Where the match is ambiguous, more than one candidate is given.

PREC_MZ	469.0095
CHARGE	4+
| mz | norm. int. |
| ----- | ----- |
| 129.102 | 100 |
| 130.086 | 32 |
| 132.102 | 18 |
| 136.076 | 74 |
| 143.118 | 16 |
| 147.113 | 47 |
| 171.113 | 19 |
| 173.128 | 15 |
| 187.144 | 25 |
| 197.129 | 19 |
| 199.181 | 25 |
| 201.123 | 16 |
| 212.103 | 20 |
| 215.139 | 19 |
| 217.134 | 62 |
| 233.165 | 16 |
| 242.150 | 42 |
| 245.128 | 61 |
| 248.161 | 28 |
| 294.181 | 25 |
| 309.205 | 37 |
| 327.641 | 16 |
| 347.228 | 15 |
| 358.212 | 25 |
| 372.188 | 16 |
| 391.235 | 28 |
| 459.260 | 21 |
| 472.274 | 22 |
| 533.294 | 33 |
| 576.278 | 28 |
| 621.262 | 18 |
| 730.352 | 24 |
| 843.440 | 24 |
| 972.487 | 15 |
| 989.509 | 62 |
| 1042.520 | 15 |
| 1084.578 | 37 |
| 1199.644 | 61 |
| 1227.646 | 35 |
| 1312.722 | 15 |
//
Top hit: KEGGLGPLNIPLLADVTK, carrying a potassium ion in place of a proton (+37.956 Da) at an undetermined site
Estimated confidence: toss-up, 40%
Also possible: n/a
Precursor neutral mass: 1872.009 Da
Fragment ions: 129.102 y_1-H2O; 147.113 y_1; 1227.646 b_12; 533.294 y_5; 130.086 y_1-NH3; 248.161 y_2; 347.228 y_3

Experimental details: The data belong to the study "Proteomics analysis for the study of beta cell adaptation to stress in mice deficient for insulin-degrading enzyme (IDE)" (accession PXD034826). Organism(s): Mus musculus. Recorded for this sample: strain: NOD; material: pancreatic islets. enzyme=trypsin. Data acquired on timsTOF. Multiply charged fragments may be listed at their singly charged m/z, since the data were charge-deconvoluted.